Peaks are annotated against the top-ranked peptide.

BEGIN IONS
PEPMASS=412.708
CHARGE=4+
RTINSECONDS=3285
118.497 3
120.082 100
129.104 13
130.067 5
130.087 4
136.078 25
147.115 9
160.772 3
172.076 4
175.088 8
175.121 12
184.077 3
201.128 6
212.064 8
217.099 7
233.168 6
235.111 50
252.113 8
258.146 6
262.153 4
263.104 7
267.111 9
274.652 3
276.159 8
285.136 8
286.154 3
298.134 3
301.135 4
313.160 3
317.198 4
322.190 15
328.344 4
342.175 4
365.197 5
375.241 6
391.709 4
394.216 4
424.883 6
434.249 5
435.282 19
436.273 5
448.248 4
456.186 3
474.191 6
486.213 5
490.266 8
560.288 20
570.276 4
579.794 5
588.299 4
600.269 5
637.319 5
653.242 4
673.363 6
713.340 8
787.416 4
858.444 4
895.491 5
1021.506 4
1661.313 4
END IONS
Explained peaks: 147.12 = y1, 276.16 = y2, 560.29 = y4, 673.36 = y5, 787.42 = y6, 394.22 = y6^2, 858.44 = y7, 1021.51 = y8, 579.79 = y9^2, 424.88 = y10^3, 263.10 = b2, 129.10 = y1-18, 130.09 = y1-17, 258.15 = y2-18, 130.07 = y2-17^2, 235.11 = a2, 252.11 = internal-NH, 267.11 = internal-HE, 285.14 = internal-FH, 365.20 = internal-INH, 486.21 = internal-NHYA, 120.08 = F immonium, 136.08 = Y immonium
Peptide call: DFINHYANLFHEK 0.99
Modified residues: none; Calculated monoisotopic mass: 1646.7841 Da; Backbone bonds with an ion: 10 of 12; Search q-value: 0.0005; Protein match: Cytoplasmic dynein 1 heavy chain 1 (DYNC1H1, Q14204); Position in protein: 3178-3190; Termini: one end was not made by the enzyme; Order not shown by the fragments: D1-F2, F10-H11

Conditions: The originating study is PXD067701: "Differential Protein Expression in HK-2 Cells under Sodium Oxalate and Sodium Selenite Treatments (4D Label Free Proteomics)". The sample under study is from Homo sapiens. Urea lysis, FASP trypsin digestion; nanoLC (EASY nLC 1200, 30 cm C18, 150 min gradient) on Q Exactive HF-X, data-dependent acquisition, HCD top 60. Experimental condition: strain: HK-2; material: cells; treatment: sodium oxalate. Enzymatic digestion was performed using trypsin. Ion dissociation was performed by HCD.